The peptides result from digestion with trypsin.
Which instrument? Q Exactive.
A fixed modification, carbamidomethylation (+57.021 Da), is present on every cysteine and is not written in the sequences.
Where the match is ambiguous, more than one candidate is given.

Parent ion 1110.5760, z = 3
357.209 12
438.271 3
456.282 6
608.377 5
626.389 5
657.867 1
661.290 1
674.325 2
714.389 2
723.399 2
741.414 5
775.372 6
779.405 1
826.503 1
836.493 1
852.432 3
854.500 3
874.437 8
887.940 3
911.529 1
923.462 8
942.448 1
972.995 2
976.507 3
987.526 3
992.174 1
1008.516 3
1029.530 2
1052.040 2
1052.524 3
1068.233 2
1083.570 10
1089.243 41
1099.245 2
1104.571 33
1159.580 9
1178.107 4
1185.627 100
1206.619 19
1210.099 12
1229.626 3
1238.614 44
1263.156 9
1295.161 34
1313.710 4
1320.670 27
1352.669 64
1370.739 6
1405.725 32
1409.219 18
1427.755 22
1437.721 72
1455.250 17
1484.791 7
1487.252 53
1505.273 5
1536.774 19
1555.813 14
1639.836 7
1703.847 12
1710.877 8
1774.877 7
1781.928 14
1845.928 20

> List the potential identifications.
EKVVGIDLGTTNSAVAAM(ox)EGGKPTIVTNAEGQR - 99%

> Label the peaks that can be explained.
b3 (357.209), b4-H2O (438.271), b4 (456.282), b6-H2O (608.377), b6 (626.389), y6 (674.325), y14^2+ (714.389), b7-H2O (723.399), b7 (741.414), y7 (775.372), a8 (826.503), b8-H2O (836.493), y16^2+ (852.432), b8 (854.500), y8 (874.437), y17^2+ (887.940), b9 (911.529), y18^2+ (923.462), y19^2+ (972.995), y9 (987.526), y20^2+ (1008.516), y21^2+ (1052.040), p-CH4SO^3+ (1089.243), p-H2O^3+ (1104.571), y23^2+ (1159.580), y24-CH4SO^2+ (1178.107), y11 (1185.627), y25-CH4SO^2+ (1206.619), y24^2+ (1210.099), y25-H2O^2+ (1229.626), y25^2+ (1238.614), y26-CH4SO^2+ (1263.156), y26^2+ (1295.161), y12 (1313.710), y27-CH4SO^2+ (1320.670), y27^2+ (1352.669), y13 (1370.739), y29-CH4SO^2+ (1405.725), y28^2+ (1409.219), y14 (1427.755), y29^2+ (1437.721), y30-CH4SO^2+ (1455.250), b15 (1484.791), y30^2+ (1487.252), b31-H2O^2+ (1505.273), y31^2+ (1536.774), b16 (1555.813), y16-CH4SO (1639.836), y16 (1703.847), y17-CH4SO (1710.877), y17 (1774.877), y18-CH4SO (1781.928), y18 (1845.928)